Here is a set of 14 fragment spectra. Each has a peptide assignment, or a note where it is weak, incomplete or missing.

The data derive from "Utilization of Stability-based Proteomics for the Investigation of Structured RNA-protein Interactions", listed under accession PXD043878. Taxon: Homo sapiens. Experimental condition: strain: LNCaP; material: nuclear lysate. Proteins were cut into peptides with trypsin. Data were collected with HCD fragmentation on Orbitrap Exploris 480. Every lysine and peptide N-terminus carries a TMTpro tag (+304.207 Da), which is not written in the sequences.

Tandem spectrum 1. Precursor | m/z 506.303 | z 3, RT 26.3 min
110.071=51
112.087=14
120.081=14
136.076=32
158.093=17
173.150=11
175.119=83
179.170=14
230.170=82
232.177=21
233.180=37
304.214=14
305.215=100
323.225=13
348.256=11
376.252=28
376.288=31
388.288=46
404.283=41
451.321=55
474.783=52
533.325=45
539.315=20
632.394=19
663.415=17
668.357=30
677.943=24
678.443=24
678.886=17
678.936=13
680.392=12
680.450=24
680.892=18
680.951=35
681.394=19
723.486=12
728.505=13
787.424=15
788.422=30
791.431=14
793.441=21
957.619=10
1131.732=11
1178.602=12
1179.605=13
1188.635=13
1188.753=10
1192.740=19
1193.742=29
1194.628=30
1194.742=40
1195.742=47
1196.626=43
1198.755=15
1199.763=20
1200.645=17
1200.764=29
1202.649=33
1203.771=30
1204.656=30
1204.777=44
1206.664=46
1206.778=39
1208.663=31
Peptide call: AYELEKR [75%]; else AYEIEKR [15%]
These differ only by I and L, which have the same mass.
Fragment ions, taking the likeliest candidate:
ion	m/z
imm R-NH3	112.09
imm Y	136.08
y1-NH3	158.09
y1	175.12
y2(2+)	304.21
intact tag	305.22
a1	348.26
b1	376.25
b2	539.32
b3	668.36

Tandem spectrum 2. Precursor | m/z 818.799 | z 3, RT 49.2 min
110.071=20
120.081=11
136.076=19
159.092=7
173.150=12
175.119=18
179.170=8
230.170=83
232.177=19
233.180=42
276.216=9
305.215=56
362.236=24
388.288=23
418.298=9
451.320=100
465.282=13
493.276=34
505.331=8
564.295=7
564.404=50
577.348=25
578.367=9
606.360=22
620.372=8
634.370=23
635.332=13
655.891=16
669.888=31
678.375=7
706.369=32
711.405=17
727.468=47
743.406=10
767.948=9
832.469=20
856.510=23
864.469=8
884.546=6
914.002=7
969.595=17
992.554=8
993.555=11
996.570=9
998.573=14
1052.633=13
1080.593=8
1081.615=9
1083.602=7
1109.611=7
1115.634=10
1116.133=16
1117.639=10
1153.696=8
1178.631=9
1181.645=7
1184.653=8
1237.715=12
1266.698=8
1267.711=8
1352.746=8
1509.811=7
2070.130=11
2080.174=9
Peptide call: GMLKDNAM(ox)LEYLK [99%]
Calculated monoisotopic mass: 2453.3844 Da | Species: Homo sapiens
Fragment ions:
ion	m/z
imm Y	136.08
intact tag	305.22
b1	362.24
y1	451.32
a2	465.28
b2	493.28
y2	564.40
b5(2+)	577.35
a3	578.37
b3	606.36
b6(2+)	634.37
b7(2+)	669.89
y3	727.47
b8(2+)	743.41
y4	856.51
b10(2+)	864.47
y5	969.60
y6-CH4SO	1052.63
b5	1153.70
y8-CH4SO	1237.72
y9-CH4SO	1352.75

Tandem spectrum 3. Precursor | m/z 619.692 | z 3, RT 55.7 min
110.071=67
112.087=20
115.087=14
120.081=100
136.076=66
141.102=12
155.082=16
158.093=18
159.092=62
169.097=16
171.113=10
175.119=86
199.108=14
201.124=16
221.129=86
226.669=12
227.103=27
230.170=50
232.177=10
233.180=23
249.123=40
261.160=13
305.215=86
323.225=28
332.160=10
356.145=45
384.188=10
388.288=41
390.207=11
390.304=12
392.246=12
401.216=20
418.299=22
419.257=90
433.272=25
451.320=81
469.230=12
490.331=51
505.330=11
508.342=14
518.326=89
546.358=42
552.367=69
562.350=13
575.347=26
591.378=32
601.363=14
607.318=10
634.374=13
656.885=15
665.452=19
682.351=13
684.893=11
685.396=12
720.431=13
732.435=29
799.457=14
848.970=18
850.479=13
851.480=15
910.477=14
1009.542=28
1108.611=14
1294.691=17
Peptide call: GALWVVEQLRPER [90%]
Calculated monoisotopic mass: 1856.0593 Da | Species: Homo sapiens
Fragment ions:
ion	m/z
imm R-NH3	112.09
y1-NH3	158.09
imm W	159.09
y1	175.12
intact tag	305.22
y3-NH3	384.19
y3	401.22
b2	433.27
b3	546.36
b4	732.44
y7-NH3	910.48
y8-NH3	1009.54
y9-NH3	1108.61
y10-NH3	1294.69

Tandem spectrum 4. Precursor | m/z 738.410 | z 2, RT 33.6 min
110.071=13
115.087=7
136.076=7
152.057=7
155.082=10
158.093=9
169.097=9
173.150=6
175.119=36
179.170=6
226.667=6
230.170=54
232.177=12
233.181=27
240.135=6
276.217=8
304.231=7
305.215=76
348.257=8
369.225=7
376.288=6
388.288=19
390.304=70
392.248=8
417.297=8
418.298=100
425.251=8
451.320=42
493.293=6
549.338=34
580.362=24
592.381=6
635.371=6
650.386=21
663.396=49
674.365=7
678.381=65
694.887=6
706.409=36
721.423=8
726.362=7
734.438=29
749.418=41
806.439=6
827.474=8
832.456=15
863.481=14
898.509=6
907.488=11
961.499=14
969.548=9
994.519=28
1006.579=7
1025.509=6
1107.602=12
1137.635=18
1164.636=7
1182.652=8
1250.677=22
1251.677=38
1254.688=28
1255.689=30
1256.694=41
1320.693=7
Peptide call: IMEAM(ox)EK [99%]
Calculated monoisotopic mass: 1474.8021 Da | Species: Homo sapiens
Fragment ions:
ion	m/z
intact tag	305.22
a1	390.30
b1	418.30
y1	451.32
b2	549.34
y2	580.36
a3	650.39
y3-CH4SO	663.40
b3	678.38
precursor-CH4SO(2+)	706.41
a4	721.42
y4-CH4SO	734.44
b4	749.42
b5-CH4SO	832.46
y5-CH4SO	863.48
b6-CH4SO	961.50
y6-CH4SO	994.52

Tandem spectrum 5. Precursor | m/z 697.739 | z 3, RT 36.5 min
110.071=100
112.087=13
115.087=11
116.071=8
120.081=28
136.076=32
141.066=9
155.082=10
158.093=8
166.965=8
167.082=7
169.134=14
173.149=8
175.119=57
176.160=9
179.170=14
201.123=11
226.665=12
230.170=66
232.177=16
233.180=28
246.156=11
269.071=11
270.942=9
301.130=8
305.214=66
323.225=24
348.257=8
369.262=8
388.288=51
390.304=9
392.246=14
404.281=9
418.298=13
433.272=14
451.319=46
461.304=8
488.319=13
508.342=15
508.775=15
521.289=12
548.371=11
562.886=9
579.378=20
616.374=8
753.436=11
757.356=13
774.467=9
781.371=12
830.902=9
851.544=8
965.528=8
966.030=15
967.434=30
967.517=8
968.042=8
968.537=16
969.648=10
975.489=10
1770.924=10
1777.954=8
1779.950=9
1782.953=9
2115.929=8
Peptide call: SEMEADIKAGK [90%]
Calculated monoisotopic mass: 2090.1863 Da | Species: Homo sapiens
Fragment ions:
ion	m/z
intact tag	305.21
b1	392.25
y1	451.32
y2	508.34
b2	521.29
y5(2+)	562.89
y3	579.38
b4	781.37
b6	967.43

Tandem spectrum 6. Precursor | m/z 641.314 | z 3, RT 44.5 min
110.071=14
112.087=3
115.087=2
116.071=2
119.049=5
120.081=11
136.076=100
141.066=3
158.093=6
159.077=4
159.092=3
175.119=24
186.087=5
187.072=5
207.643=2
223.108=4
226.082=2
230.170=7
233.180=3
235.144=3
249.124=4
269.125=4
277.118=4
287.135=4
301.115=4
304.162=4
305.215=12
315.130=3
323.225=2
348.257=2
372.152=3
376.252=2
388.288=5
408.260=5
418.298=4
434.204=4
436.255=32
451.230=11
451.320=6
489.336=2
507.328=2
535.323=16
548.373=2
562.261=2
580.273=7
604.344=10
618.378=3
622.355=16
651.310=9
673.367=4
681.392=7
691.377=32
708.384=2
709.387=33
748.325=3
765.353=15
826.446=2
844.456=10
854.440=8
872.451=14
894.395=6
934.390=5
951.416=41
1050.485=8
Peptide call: MVSSYVGENAEFER [99%]
Calculated monoisotopic mass: 1920.9212 Da | Species: Homo sapiens
Fragment ions:
ion	m/z
imm R-NH3	112.09
imm F	120.08
imm Y	136.08
y1-NH3	158.09
int GE-CO	159.08
y1	175.12
int NA	186.09
int GE	187.07
int EF-CO	249.12
int EF	277.12
y2-NH3	287.14
int GEN	301.12
y2	304.16
intact tag	305.22
int ENA	315.13
int GENA	372.15
a1	408.26
y3-NH3	434.20
b1	436.26
y3	451.23
a2	507.33
b2	535.32
y4-H2O	562.26
y4	580.27
b3-H2O	604.34
b3	622.36
y5	651.31
a4	681.39
b4-H2O	691.38
b4	709.39
y6-NH3	748.33
y6	765.35
a5	844.46
b5-H2O	854.44
b5	872.45
y7	894.40
y8-NH3	934.39
y8	951.42
y9	1050.49

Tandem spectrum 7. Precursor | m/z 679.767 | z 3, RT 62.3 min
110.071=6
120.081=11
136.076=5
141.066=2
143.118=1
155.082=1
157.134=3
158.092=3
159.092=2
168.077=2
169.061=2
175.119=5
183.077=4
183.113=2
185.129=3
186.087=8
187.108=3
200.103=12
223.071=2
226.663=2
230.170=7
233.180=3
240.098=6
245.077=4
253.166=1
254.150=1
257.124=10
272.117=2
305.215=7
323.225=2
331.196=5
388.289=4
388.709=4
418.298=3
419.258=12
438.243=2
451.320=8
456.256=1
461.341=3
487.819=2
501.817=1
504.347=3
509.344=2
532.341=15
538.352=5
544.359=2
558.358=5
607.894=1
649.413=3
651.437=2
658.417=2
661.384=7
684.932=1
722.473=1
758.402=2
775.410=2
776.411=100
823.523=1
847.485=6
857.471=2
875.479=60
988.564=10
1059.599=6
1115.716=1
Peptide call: IRVESLLVTAISK [90%]
Calculated monoisotopic mass: 2036.2855 Da | Species: Homo sapiens
Fragment ions:
ion	m/z
intact tag	305.22
b1	418.30
y1	451.32
b6(2+)	501.82
y2	538.35
b7(2+)	558.36
b8(2+)	607.89
b9-H2O(2+)	649.41
y3	651.44
b9(2+)	658.42
b10-H2O(2+)	684.93
y4	722.47
y5	823.52
b7	1115.72

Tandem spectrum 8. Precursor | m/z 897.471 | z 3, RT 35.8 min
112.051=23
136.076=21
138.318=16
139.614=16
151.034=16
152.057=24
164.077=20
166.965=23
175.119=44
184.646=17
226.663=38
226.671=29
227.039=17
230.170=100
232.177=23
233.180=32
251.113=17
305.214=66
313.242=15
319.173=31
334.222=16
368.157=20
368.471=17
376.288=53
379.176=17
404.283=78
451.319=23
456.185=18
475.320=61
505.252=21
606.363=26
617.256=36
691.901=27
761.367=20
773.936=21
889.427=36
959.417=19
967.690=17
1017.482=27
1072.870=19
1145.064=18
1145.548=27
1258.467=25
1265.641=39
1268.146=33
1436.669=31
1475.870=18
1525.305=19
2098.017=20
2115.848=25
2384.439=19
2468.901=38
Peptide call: VAMSKEQYQQQQQWGSR [99%]
Calculated monoisotopic mass: 2689.3892 Da | Species: Homo sapiens
Fragment ions:
ion	m/z
imm Y	136.08
y1	175.12
intact tag	305.21
y3	319.17
a1	376.29
b1	404.28
b2	475.32
y4	505.25
b3	606.36
b7(2+)	691.90
y6	761.37
y7	889.43
y8	1017.48
y9	1145.55
y11	1436.67

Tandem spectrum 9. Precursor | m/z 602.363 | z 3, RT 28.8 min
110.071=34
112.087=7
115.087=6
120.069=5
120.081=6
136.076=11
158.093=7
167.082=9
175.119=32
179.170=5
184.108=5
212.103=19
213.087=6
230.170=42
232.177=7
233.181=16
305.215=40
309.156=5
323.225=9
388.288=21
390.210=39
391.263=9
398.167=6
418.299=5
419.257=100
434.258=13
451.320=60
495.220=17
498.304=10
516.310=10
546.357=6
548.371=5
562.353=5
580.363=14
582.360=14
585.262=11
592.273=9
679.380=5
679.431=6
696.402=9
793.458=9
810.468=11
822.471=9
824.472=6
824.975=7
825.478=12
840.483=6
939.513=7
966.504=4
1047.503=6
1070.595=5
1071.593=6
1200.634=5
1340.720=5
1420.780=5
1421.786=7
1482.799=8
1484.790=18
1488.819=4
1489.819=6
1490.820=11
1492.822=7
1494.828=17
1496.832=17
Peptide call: EKEMVEK [99%]
Calculated monoisotopic mass: 1804.0586 Da | Species: Homo sapiens
Fragment ions:
ion	m/z
intact tag	305.22
b1	434.26
y1	451.32
b3(2+)	498.30
y2-H2O	562.35
y2	580.36
y3	679.43
y4	810.47
y5	939.51

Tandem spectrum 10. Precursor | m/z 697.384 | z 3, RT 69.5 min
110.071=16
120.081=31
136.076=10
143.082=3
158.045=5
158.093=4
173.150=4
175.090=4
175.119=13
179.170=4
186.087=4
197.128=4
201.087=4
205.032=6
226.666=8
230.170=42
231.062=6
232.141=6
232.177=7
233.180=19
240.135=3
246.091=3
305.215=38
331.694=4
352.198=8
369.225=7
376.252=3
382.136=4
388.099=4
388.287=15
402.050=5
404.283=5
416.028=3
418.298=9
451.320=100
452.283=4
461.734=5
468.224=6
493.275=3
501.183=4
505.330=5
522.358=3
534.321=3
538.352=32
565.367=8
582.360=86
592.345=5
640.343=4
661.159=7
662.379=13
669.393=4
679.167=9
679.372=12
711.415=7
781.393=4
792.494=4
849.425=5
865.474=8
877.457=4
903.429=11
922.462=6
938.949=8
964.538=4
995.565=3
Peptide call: FLNEGVMNAVAASLPPR [99%]
Calculated monoisotopic mass: 2089.1315 Da | Species: Homo sapiens
Fragment ions:
ion	m/z
imm F	120.08
y1-NH3	158.09
y1	175.12
intact tag	305.22
y3-NH3	352.20
y3	369.23
b1	452.28
b2	565.37
b3-NH3	662.38
y7	711.42
b5	865.47
b6	964.54
y10	995.57

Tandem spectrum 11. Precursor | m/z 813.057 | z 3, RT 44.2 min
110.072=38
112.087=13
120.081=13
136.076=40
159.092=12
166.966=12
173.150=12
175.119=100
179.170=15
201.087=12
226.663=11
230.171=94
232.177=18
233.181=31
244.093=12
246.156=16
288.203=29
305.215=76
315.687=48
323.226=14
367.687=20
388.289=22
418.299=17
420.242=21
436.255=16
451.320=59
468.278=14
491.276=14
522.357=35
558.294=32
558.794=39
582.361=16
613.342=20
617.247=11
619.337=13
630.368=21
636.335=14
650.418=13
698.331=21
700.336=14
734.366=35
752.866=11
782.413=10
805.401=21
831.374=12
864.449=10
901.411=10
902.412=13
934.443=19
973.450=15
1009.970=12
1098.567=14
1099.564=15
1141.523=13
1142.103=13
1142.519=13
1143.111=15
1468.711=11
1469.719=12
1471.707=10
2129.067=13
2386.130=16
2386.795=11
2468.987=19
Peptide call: DAQDAEAAMDGAELDGRELR [99%]
Calculated monoisotopic mass: 2436.1512 Da | Species: Homo sapiens
Fragment ions:
ion	m/z
imm R-NH3	112.09
y1	175.12
int DGA	244.09
y2	288.20
intact tag	305.22
y5(2+)	315.69
b1	420.24
b2	491.28
y10(2+)	558.29
y10(2+) 13C	558.79
y5-NH3	613.34
b3	619.34
y5	630.37
b4	734.37
b5	805.40
y17-NH3(2+)	901.41
b6	934.44

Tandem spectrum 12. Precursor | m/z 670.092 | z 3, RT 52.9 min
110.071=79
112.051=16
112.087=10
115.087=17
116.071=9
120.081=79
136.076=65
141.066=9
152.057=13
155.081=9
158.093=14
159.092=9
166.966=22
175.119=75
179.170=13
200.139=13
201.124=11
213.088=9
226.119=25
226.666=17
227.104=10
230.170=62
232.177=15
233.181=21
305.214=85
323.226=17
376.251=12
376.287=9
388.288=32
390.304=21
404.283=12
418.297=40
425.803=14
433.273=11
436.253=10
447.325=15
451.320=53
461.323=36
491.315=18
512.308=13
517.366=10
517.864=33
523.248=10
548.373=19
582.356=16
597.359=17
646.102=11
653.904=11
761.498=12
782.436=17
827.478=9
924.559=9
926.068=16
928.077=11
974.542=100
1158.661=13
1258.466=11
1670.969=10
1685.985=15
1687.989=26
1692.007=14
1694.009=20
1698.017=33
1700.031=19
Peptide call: IKAIPQLQGYLR [90%]
Calculated monoisotopic mass: 2007.2490 Da | Species: Homo sapiens
Fragment ions:
ion	m/z
imm R-NH3	112.09
imm Y	136.08
y1-NH3	158.09
y1	175.12
intact tag	305.21
a1	390.30
b1	418.30
b2(2+)	425.80
b3(2+)	461.32
b4(2+)	517.86
y8	974.54
y10	1158.66

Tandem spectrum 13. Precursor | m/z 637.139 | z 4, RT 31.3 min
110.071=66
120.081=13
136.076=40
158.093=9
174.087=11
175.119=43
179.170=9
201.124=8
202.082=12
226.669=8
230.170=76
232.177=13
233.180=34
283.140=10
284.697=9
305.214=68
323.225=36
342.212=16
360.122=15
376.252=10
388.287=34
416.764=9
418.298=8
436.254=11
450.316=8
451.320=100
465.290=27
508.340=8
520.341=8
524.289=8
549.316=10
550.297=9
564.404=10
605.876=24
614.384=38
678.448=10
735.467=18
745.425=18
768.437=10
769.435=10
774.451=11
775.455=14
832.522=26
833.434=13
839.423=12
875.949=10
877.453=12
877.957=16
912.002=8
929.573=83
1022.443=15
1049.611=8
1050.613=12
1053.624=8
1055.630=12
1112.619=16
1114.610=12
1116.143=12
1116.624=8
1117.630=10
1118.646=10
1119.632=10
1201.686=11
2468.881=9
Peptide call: MNKDSKPPGNLK [99%]
Calculated monoisotopic mass: 2544.5204 Da | Species: Homo sapiens
Fragment ions:
ion	m/z
intact tag	305.21
y5(2+)	416.76
b1	436.25
y1	451.32
y6(2+)	465.29
b4(2+)	549.32
b2	550.30
y2	564.40
y3	678.45
y4	735.47
y5	832.52
y6	929.57

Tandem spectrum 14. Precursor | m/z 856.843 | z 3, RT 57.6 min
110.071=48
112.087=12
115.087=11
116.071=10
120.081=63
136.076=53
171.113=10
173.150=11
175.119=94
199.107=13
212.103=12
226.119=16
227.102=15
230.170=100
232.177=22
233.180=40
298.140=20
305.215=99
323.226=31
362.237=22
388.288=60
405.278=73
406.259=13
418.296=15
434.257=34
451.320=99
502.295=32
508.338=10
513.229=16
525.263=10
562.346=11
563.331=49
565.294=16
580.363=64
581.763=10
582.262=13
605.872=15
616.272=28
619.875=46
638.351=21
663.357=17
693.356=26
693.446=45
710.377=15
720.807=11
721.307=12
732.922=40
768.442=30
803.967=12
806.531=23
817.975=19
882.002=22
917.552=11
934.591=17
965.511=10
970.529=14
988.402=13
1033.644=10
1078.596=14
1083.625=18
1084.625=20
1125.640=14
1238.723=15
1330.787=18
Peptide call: EMQKLPEAVQLIEK [99%]
Calculated monoisotopic mass: 2567.5178 Da | Species: Homo sapiens
Fragment ions:
ion	m/z
int PEA	298.14
intact tag	305.22
a1	406.26
b1	434.26
y1	451.32
int PEAVQ	525.26
y2-H2O	562.35
b4(2+)	563.33
b2	565.29
y2	580.36
b5(2+)	619.88
int PEAVQL	638.35
b3	693.36
y3	693.45
b7(2+)	732.92
b8(2+)	768.44
y4	806.53
b9(2+)	817.98
b10(2+)	882.00
y5	934.59
y9	1330.79